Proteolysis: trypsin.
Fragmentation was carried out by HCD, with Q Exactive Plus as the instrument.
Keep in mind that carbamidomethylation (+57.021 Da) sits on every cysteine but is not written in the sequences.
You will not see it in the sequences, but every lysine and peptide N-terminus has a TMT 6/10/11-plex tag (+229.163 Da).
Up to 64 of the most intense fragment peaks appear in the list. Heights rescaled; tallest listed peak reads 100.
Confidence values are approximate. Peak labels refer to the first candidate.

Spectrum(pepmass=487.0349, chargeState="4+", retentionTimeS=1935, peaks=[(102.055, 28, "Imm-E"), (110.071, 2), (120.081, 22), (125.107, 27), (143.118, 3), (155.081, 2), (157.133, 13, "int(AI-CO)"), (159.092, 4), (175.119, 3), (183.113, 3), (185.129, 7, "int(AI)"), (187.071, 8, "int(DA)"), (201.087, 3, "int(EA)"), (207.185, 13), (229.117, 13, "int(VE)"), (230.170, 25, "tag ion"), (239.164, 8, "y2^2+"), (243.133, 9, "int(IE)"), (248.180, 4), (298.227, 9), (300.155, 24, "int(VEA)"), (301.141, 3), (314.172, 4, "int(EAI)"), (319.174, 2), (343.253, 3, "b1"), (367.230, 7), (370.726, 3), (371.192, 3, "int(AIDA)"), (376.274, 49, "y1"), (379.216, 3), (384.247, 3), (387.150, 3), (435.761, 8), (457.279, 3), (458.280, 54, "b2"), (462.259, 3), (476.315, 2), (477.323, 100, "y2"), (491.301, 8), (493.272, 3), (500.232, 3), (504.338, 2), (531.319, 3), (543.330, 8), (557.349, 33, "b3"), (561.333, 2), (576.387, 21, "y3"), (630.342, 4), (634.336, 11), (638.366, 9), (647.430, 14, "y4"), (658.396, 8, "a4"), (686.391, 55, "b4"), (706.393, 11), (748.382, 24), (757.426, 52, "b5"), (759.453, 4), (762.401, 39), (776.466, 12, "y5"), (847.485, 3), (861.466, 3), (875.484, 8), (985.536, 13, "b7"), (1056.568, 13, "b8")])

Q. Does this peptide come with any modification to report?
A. None to report.

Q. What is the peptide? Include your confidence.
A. IDVEAIDAIEAVTK
Conf.: 99%

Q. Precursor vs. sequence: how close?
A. Calculated m/z 487.0369 implies an error of -4.1 ppm.

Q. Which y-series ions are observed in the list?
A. y1, y2, y3, y4 and y5.